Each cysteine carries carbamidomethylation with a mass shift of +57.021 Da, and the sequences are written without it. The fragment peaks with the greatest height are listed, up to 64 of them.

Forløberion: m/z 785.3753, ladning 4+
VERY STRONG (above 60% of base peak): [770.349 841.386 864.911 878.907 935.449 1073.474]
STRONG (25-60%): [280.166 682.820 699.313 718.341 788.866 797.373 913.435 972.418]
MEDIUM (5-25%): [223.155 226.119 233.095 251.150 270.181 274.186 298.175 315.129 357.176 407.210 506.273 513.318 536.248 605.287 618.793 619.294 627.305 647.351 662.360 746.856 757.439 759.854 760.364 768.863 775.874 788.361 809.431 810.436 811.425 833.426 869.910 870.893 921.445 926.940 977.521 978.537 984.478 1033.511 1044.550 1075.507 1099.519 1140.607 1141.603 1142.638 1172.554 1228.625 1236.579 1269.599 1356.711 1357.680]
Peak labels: 935.449 b16 2+ | 878.907 b15 2+ | 770.349 y6 | 841.386 y7 | 1073.474 y9 | 699.313 y5 | 797.373 b14 2+ | 280.166 internal PVT-H2O | 972.418 y8 | 718.341 b12 2+ | 682.820 b11 2+ | 788.866 b14-NH3 2+ | 913.435 b8 | 1075.507 b19-NH3 2+ | 788.361 b14-H2O 2+ | 298.175 internal PVT | 1269.599 y11 | 536.248 y4 | 1236.579 b10 | 407.210 y3 | 1172.554 y10 | 759.854 b13-H2O 2+ | 768.863 b13 2+ | 233.095 internal TM | 869.910 b15-H2O 2+ | 619.294 b10 2+ M+1 | 618.793 b10 2+ | 1099.519 b9 | 1033.511 b18 2+ | 926.940 b16-NH3 2+
Proposed sequence: SRPEIQSDWHQATGYLPVTMAAYEMTR
Posterior probability: 0.99
Close rivals: nothing close
Formula: C137H208N38O43S2 | Theoretical neutral mass: 3137.4699 Da | Error: +0.7 ppm | Matched intensity: 70% | Bonds covered: 17 of 26 | From protein: sn-glycerol-3-phosphate-binding periplasmic protein UgpB (ugpB, Q1LLP2) | Location: 331-357 | Protein's organism: Cupriavidus metallidurans | Measured neutral mass: 3137.472 Da | Residues whose order the peaks leave open: S1-D8, M25-R27

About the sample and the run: Species of origin: Cupriavidus metallidurans CH34. Sample conditions: medium: Tris-buffered mineral salt medium with sodium gluconate. The digestion used trypsin. The instrument was Orbitrap Exploris 480, and the fragmentation method was HCD.